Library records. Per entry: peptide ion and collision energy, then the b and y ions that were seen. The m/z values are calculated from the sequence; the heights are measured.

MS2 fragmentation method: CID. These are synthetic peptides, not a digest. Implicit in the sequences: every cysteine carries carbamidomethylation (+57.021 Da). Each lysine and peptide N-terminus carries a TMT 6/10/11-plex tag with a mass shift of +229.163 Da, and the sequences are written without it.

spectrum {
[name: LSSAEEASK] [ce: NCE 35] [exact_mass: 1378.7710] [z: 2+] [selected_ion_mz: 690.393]
m/z;intensidade;atribuição
1037.531;1.00;y8+
534.345;0.71;y3+
846.441;0.57;b6+
663.387;0.48;y4+
717.398;0.48;b5+
950.499;0.45;y7+
343.254;0.43;b1+
463.308;0.36;y2+
376.276;0.35;y1+
792.430;0.35;y5+
863.467;0.30;y6+
917.478;0.28;b7+
588.355;0.25;b4+
430.286;0.23;b2+
1004.510;0.23;b8+
517.318;0.21;b3+
519.269;0.03;y8++
432.237;0.02;y6++
332.197;0.01;y4++
475.753;0.01;y7++
}

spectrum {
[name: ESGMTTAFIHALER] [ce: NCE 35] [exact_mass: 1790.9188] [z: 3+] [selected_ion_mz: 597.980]
m/z;intensidade;atribuição
625.342;1.00;y5+
488.283;0.57;y4+
907.439;0.42;b7+
738.426;0.41;y6+
885.494;0.40;y7+
652.829;0.32;b10++
1054.508;0.30;b8+
313.174;0.26;y5++
688.348;0.26;b11++
809.411;0.26;b13++
417.246;0.21;y3+
579.817;0.21;y10++
634.307;0.20;b4+
1167.592;0.20;b9+
744.890;0.18;b12++
956.531;0.17;y8+
717.364;0.16;y13++
443.251;0.15;y7++
369.716;0.14;y6++
836.402;0.11;b6+
503.266;0.10;b3+
735.354;0.10;b5+
478.769;0.09;y8++
529.293;0.09;y9++
304.162;0.06;y2+
359.213;0.06;b1+
446.245;0.05;b2+
175.119;0.04;y1+
645.337;0.03;y11++
673.848;0.03;y12++
1057.579;0.03;y9+
209.126;0.02;y3++
}

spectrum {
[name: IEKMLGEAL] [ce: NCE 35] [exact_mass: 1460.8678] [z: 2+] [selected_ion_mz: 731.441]
m/z;intensidade;atribuição
630.375;1.00;b7++
665.894;0.66;b8++
537.343;0.26;b5++
565.854;0.16;b6++
480.801;0.14;b4++
1119.628;0.08;y8+
990.586;0.07;y7+
472.297;0.06;b2+
343.254;0.04;b1+
960.595;0.03;b4+
829.555;0.02;b3+
1073.679;0.02;b5+
1130.701;0.01;b6+
}

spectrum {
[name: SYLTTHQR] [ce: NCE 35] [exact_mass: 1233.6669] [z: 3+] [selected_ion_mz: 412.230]
m/z;intensidade;atribuição
480.266;1.00;b2+
440.236;0.99;y3+
541.284;0.90;y4+
593.350;0.83;b3+
303.178;0.65;y2+
220.622;0.52;y3++
642.332;0.41;y5+
271.146;0.28;y4++
466.756;0.28;b6++
175.119;0.26;y1+
321.670;0.26;y5++
530.785;0.26;b7++
694.397;0.26;b4+
795.445;0.13;b5+
317.202;0.08;b1+
378.212;0.08;y6++
459.743;0.04;y7++
152.092;0.01;y2++
755.416;0.01;y6+
}

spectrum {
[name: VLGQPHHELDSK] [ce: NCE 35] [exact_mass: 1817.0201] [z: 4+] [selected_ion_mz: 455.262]
m/z;intensidade;atribuição
564.312;1.00;b8++
596.320;0.96;y8++
414.238;0.91;b9+++
578.335;0.62;y3+
376.276;0.59;y1+
463.308;0.58;y2+
499.344;0.48;b3+
678.367;0.47;b10++
397.882;0.45;y8+++
481.591;0.38;b11+++
547.793;0.37;y7++
620.854;0.35;b9++
442.323;0.33;b2+
627.403;0.28;b4+
232.158;0.17;y2++
365.531;0.15;y7+++
431.261;0.09;b6++
329.239;0.08;b1+
479.264;0.06;y6++
289.671;0.04;y3++
410.734;0.04;y5++
440.568;0.04;y9+++
691.419;0.03;y4+
346.213;0.02;y4++
957.520;0.02;y6+
188.642;0.01;y1++
333.529;0.01;b7+++
497.270;0.01;y11+++
861.514;0.01;b6+
}